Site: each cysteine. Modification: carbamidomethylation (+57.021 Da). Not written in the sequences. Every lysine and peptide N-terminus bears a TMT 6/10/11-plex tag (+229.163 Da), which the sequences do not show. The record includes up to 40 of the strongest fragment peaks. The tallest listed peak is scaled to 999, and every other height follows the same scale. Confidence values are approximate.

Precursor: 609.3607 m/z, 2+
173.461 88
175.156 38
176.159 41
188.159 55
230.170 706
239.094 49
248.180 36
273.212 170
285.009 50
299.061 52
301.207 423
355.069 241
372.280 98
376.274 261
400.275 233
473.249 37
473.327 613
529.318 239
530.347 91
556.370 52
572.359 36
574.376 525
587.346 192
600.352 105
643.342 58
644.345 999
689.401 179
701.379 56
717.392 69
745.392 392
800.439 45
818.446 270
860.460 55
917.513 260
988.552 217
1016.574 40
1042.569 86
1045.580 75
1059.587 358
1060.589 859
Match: AVEDTPK
Reliability: very strong, 99%
Mods: only the fixed ones
Molecular formula: C48[13C]8H94N10[15N]2O17
Mass error: -0.0 ppm
Share of listed intensity explained: 67%
Cleavages seen: 6 of 6
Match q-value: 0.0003
Order not fixed by the main ion series: none
Assignments: 376.274 y1 | 473.327 y2 | 574.376 y3 | 689.401 y4 | 818.446 y5 | 917.513 y6 | 301.207 b1 | 400.275 b2 | 529.318 b3 | 644.345 b4 | 745.392 b5 | 556.370 y3-H2O | 800.439 y5-H2O | 273.212 a1 | 372.280 a2 | 717.392 a5 | 600.352 precursor-H2O(2+) | 230.170 intact tag

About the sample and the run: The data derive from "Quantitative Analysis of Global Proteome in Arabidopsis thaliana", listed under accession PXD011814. The material is from Arabidopsis thaliana. Quantitative proteomics of Arabidopsis thaliana seedlings comparing the gr1 mutant with wild type. Samples were TMT 6-plex labelled, pooled and fractionated by high pH reverse-phase HPLC, so each run is one fraction of the mixed sample. The protease here was trypsin. Acquired on Q Exactive with HCD.